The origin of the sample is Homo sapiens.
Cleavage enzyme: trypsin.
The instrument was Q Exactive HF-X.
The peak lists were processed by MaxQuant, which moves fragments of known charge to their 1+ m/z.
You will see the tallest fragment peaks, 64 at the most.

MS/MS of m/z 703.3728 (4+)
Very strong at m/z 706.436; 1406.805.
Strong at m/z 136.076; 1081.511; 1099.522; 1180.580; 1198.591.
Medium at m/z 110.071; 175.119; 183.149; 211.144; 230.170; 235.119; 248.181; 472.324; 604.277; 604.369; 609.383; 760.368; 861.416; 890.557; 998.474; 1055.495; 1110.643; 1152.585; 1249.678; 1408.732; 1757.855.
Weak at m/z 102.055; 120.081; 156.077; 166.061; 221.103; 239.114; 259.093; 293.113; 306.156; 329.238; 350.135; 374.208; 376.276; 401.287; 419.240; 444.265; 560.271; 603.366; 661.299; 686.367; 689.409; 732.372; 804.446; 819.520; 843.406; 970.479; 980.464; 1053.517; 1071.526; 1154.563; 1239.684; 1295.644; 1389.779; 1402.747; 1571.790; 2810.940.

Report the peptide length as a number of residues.
Length: 24 residues.

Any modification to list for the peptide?
Yes, modified as follows: a TMT 6/10/11-plex tag on the N-terminus.

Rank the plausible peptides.
[+229.1629]-DSGDGVTHTVPIYEGYALPHAILR 99%

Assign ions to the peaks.
102.055: imm(E) | 110.071: imm(H) | 136.076: imm(Y) | 175.119: y(1) | 183.149: internal PI-28 | 211.144: internal PI | 221.103: internal TH-18 | 230.170: intact tag | 235.119: internal PH | 239.114: internal TH | 293.113: internal YE | 306.156: internal PHA | 350.135: internal YEG | 374.208: internal PIY | 401.287: y(3) | 419.240: internal ALPH | 472.324: y(4) | 560.271: internal PIYEG | 604.277: b(4) | 609.383: y(5) | 661.299: b(5) | 689.409: y(6)-17 | 706.436: y(6) | 732.372: a(6) | 760.368: b(6) | 819.520: y(7) | 843.406: b(7)-18 | 861.416: b(7) | 890.557: y(8) | 970.479: a(8) | 980.464: b(8)-18 | 998.474: b(8) | 1071.526: a(9) | 1081.511: b(9)-18 | 1099.522: b(9) | 1110.643: y(10) | 1180.580: b(10)-18 | 1198.591: b(10) | 1239.684: y(11) | 1295.644: b(11) | 1402.747: y(12) | 1408.732: b(12) | 1571.790: b(13) | 1757.855: b(15)

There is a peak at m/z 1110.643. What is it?
Assignment for m/z 1110.643: y(10), i.e. the last 10 residues (GYALPHAILR), charge 1+.

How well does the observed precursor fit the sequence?
+0.7 ppm, based on a calculated m/z of 703.3723.